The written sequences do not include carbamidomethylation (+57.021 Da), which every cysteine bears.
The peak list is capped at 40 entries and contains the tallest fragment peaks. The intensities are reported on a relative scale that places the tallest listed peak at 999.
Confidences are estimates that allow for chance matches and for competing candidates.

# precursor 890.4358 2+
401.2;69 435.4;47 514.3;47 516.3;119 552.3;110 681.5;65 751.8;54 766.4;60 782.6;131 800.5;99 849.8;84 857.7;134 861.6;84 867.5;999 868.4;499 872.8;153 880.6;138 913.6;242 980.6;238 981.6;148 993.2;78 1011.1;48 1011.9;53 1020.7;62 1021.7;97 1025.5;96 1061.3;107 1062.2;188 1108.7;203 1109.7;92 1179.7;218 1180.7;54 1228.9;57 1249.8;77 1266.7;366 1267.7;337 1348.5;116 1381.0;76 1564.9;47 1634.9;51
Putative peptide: SQNALSAQLPAFCSSAK, firm
Monoisotopic mass: 1778.8621 Da | Precursor mass error: -2.9 ppm | Matched intensity: 68% | Bonds covered: 8 of 16 | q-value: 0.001 | Protein match: Putative polygalacturonase non-catalytic subunit (D5086_0000131040, A0A4U5Q728) | Residues: 82-98 | Stretches of unproven order: S1-Q2, N3-A4, P10-F12, C13-K17
Assigned peaks:
b4 401.2
b5 514.3
y5 552.3
b8-H2O 782.6
b8 800.5
y8 867.5
y8 13C 868.4
b9 913.6
y9 980.6
y9 13C 981.6
y10 1108.7
y10 13C 1109.7
y11 1179.7
y11 13C 1180.7
b12 1228.9
y12-NH3 1249.8
y12 1266.7
y12 13C 1267.7
y15 1564.9

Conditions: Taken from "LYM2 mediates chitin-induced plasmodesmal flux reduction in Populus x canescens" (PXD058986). The origin of the sample is Populus tremula x Populus alba. Sample conditions: strain: INRA 717-1B4; material: leaf; extract: chitin bead affinity pull-down, SDS-PAGE gel slice in-gel tryptic digest. The digest was prepared with trypsin. MS used: LTQ Orbitrap Velos. Low-resolution MS/MS; allow 0.5 m/z on fragment masses.